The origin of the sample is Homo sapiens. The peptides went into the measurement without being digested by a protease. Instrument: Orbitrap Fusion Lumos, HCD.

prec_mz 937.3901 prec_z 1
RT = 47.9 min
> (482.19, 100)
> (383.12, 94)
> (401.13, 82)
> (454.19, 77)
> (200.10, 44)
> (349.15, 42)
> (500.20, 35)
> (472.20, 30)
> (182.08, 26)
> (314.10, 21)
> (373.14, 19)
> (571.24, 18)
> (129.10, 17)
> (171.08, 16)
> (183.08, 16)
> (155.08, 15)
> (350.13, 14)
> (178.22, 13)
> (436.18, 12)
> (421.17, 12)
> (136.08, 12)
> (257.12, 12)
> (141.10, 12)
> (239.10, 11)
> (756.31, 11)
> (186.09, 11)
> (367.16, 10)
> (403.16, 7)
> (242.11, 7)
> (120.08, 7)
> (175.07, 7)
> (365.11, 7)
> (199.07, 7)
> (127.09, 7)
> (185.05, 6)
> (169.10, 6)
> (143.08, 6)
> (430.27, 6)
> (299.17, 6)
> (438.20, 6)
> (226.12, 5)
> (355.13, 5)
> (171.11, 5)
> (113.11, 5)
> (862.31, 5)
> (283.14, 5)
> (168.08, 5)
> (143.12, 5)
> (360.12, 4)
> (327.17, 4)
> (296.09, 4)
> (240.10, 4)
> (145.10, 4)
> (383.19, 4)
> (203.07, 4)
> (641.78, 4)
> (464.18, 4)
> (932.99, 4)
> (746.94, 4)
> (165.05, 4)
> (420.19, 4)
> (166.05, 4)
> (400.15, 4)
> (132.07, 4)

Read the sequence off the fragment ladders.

The precursor has m/z 937.3901 and charge 1+, which gives a neutral mass of 936.383 Da.

y ions in order from the C-terminus, measured from water plus a proton (19.018):
y1 182.08: +163.06 = Y
y2 239.10: +57.02 = G
y3 367.16: +128.06 = Q
y4 438.20: +71.04 = A
Last y -> MH+ (whole peptide): 499.19 = an unread stretch

The b ions, taken from the N-terminus, build up from a proton (1.007):
b ion 199.07: +198.06 = an unread stretch
b ion 314.10: +115.03 = D
b ion 401.13: +87.03 = S
b ion 500.20: +99.07 = V
b ion 571.24: +71.04 = A
b ion 756.31: +185.07 = a mass that would fit A + N, or G + Q
Delta mass, final b ion to full peptide (MH+ minus water): 163.07 = Y

Partial sequence: [198.06 Da]DSVAQGY.

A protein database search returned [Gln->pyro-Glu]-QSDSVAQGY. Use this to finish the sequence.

Gap 198.06 -> [Gln->pyro-Glu]-QS (198.064)
Peptide mass: 936.382 Da (calculated).

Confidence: 0.99
Annotation:
b(5)-H2O: 482.19
b(4)-H2O: 383.12
b(4): 401.13
internal AQ: 200.10
y(3)-H2O: 349.15
b(5): 500.20
a(5): 472.20
y(1): 182.08
b(3): 314.10
a(4): 373.14
b(6): 571.24
a(2): 171.08
y(4)-NH3: 421.17
imm. Y: 136.08
internal AQG: 257.12
y(2): 239.10
b(8): 756.31
internal QG: 186.09
y(3): 367.16
internal SD-CO: 175.07
b(2): 199.07
internal SD-H2O: 185.05
internal VAQ: 299.17
y(4): 438.20
internal VA: 171.11
internal VA-CO: 143.12
internal SD: 203.07
y(4)-H2O: 420.19